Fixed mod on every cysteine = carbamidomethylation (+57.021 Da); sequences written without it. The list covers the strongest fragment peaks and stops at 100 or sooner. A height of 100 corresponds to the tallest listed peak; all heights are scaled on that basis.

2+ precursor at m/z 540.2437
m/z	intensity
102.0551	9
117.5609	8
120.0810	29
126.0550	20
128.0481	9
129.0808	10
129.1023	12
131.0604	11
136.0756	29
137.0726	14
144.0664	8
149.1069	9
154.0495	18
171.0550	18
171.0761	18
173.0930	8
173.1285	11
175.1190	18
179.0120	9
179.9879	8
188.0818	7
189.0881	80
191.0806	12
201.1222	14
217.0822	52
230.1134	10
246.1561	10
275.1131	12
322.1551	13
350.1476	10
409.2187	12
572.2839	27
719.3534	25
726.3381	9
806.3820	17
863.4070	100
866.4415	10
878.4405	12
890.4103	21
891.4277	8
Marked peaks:
175.1190 → y_1+
246.1561 → y_2+
409.2187 → y_3+
572.2839 → y_4+
719.3534 → y_5+
806.3820 → y_6+
863.4070 → y_7+
217.0822 → b_2+
189.0881 → a_2+
102.0551 → Imm-E
120.0810 → Imm-F
136.0756 → Imm-Y
Rank 1: SEGSFYYAR, confident
Modified residues: none
Formula: C49H66N12O16
Monoisotopic mass: 1078.4720 Da
Cleavages seen: 7 of 8
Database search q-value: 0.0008
Measured neutral mass: 1078.473 Da
Residues the ladder does not order: S1-E2

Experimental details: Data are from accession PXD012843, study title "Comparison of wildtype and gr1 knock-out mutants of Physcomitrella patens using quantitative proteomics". The sample comes from Physcomitrium patens. Conditions of this sample: material: protonema; treatment: high light; time: 1 h; mixed genotypes: wild type background (plastid roGFP2 sensor line) and gr1 knockout. Cleaved with trypsin. The instrument in this experiment was Q Exactive; ions were fragmented by HCD.